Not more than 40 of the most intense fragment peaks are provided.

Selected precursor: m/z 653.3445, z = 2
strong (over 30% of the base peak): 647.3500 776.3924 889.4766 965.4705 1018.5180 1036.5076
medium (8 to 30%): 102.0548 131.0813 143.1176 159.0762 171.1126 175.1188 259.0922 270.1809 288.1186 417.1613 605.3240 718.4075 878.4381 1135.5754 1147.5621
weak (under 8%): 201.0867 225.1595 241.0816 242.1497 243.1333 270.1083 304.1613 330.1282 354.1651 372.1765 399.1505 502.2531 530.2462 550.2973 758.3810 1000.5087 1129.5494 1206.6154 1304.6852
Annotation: 175.1188 = y1 +R | 605.3240 = y5 | 718.4075 = y6 +I | 878.4381 = y7 +C[Carbamidomethyl] | 965.4705 = y8 +S | 1036.5076 = y9 +A | 1135.5754 = y10 +V | 1206.6154 = y11 +A | 171.1126 = b2 +VA | 270.1809 = b3 +V | 143.1176 = a2 | 242.1497 = int. AVA | 102.0548 = imm. E
Assignment: VAVASC[Carbamidomethyl]ISEITR
Estimated confidence: very strong, 99%
Other candidates: none
Modified residues: carbamidomethylation on C6
Mass error: -1.1 ppm
Cleavages seen: 8 of 11
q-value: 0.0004
Measured neutral mass: 1304.674 Da

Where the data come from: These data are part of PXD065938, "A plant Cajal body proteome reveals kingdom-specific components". In terms of species, the sample is from Nicotiana benthamiana. Experimental condition: material: leaf nuclear fractions and isolated Cajal bodies; extract: fluorescence-activated sorted nuclei and particles, crosslink reversed; method: label-free, Orbitrap Exploris 480, top20 HCD; pooled peak list. Digestion protease: trypsin. Charge deconvolution was applied to those fragments whose charge was readable.